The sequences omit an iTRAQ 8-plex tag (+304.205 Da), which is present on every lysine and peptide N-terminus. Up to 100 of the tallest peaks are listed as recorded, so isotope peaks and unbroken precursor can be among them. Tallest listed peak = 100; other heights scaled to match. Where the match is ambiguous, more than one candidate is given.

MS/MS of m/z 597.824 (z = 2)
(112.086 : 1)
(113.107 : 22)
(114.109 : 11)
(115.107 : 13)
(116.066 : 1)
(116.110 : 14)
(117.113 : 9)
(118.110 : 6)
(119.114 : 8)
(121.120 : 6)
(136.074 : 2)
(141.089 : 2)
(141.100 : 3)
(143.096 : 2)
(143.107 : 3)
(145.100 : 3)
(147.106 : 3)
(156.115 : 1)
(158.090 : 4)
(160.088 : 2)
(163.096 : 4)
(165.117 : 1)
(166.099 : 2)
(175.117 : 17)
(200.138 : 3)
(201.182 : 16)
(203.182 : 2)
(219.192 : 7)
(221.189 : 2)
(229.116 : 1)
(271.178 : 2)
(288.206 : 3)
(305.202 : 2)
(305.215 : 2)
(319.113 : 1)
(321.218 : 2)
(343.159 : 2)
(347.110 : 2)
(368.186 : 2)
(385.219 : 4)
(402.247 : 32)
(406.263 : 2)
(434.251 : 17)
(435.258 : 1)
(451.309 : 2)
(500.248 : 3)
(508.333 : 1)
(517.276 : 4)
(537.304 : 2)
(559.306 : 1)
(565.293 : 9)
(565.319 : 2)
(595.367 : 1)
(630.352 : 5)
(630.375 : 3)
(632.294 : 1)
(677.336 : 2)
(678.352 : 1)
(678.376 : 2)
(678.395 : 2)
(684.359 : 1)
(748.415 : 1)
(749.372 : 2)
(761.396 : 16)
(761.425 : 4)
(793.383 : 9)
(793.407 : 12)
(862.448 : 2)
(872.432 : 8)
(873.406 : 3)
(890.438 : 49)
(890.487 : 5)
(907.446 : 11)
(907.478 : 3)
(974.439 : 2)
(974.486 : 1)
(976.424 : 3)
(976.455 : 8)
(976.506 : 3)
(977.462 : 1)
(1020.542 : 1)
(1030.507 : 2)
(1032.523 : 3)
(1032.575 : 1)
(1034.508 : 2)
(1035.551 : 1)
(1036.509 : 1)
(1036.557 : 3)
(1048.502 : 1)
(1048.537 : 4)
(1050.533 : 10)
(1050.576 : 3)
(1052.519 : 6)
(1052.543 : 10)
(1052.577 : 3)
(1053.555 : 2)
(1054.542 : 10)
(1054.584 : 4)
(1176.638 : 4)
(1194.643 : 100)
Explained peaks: 175.117 y1, 288.206 y2, 402.247 y3, 517.276 y4, 630.352 y5, 761.396 y6, 434.251 b1, 565.293 b2, 678.376 b3, 793.407 b4, 907.446 b5, 1020.542 b6, 158.090 y1-NH3, 271.178 y2-NH3, 385.219 y3-NH3, 500.248 y4-NH3, 890.438 b5-NH3, 406.263 a1, 537.304 a2, 1194.643 precursor, 343.159 int. LDN, 112.086 immonium R-NH3, 113.107 reporter, 114.109 reporter, 115.107 reporter, 116.110 reporter, 117.113 reporter, 118.110 reporter, 119.114 reporter, 121.120 reporter, 435.258 b1 iso1
Possible sequences: {"EMLDNLR": "99%"}
Mods: only the fixed ones
Molecular formula: C43[13C]7H87N14[15N]O16S
Theoretical neutral mass: 1193.6381 Da
Share of listed intensity explained: 64%
Backbone bonds with an ion: 6 of 6
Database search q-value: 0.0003
Protein: Aspartate aminotransferase (TEU_04640, A0A097QT89)
Position in protein: 370-376
Residues the ladder does not order: none

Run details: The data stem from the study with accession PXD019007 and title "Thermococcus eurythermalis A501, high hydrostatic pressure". Species of origin: Thermococcus eurythermalis. Sample conditions: strain: A501; material: cells; medium: Thermococcales rich medium; genome: CP008887-CP008888. For digestion, trypsin was used. The instrument in this experiment was TripleTOF 5600.